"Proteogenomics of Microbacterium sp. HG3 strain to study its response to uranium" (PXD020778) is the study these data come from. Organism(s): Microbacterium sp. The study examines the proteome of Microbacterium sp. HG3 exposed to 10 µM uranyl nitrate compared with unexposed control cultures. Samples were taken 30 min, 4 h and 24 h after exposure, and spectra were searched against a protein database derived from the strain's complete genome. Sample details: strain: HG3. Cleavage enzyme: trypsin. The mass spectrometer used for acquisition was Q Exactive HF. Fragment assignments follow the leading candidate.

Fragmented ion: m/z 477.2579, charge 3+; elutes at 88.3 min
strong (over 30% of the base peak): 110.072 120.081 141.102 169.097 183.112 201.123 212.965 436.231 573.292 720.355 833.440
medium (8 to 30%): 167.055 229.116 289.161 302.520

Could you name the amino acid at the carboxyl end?
Arginine, R.

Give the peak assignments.
- a2, 201.123
- internal PA-CO, 141.102
- y6, 720.355
- internal PA, 169.097
- imm(F), 120.081
- y4, 436.231
- y7, 833.440
- imm(H), 110.072
- y5, 573.292
- b2, 229.116
- y3, 289.161

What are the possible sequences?
LDPATVLFHFGGR (prob. 99%)